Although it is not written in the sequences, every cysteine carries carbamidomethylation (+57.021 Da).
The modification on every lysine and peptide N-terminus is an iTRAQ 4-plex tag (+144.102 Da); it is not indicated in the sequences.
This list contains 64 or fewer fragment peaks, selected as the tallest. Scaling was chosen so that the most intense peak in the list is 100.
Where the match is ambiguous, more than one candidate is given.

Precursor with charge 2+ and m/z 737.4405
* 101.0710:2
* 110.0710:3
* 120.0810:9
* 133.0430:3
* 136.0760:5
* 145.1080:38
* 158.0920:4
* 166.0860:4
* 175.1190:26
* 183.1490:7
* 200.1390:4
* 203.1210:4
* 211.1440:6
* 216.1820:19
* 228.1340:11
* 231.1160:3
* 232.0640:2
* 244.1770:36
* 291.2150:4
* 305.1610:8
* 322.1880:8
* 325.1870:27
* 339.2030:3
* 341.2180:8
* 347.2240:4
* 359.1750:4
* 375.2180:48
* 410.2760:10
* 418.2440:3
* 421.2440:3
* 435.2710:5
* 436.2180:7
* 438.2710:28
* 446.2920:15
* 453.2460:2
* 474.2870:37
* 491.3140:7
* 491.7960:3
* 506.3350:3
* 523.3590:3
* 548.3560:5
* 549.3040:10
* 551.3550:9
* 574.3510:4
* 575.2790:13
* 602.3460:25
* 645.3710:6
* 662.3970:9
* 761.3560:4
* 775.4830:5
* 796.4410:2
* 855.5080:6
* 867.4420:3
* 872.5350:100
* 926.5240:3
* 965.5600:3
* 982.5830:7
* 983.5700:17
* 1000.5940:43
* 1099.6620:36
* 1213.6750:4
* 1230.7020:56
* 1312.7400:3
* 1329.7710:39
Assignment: VMVQPINLIFR, almost certain, 99%
Mods: only the fixed ones
Molecular formula: C66[13C]3H116N17[15N]O15S
Theoretical neutral mass: 1472.8659 Da
Share of listed intensity explained: 83%
Backbone bonds with an ion: 10 of 10
From protein: Small nuclear ribonucleoprotein E (Snrpe, P62305)
Protein's organism: Mus musculus
Residues whose order the peaks leave open: none
Ion assignments: 175.1190 is y1, 322.1880 is y2, 435.2710 is y3, 548.3560 is y4, 662.3970 is y5, 775.4830 is y6, 872.5350 is y7, 1000.5940 is y8, 1099.6620 is y9, 1230.7020 is y10, 244.1770 is b1, 375.2180 is b2, 474.2870 is b3, 602.3460 is b4, 926.5240 is b7, 158.0920 is y1-NH3, 305.1610 is y2-NH3, 418.2440 is y3-NH3, 645.3710 is y5-NH3, 855.5080 is y7-NH3, 983.5700 is y8-NH3, 1213.6750 is y10-NH3, 216.1820 is a1, 347.2240 is a2, 446.2920 is a3, 574.3510 is a4, 183.1490 is int. PI-CO, 200.1390 is int. VQ-CO, 203.1210 is int. MV-CO, 211.1440 is int. PI, 228.1340 is int. VQ, 231.1160 is int. MV, 325.1870 is int. VQP, 339.2030 is int. QPI, 341.2180 is int. INL, 359.1750 is int. MVQ, 438.2710 is int. VQPI, 453.2460 is int. QPIN, 551.3550 is int. PINLI, 101.0710 is immonium Q, 120.0810 is immonium F, 145.1080 is whole tag

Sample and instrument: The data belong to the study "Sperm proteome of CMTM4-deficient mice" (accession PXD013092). Origin (species): Mus musculus. Enzyme: trypsin. MS instrument: Q Exactive.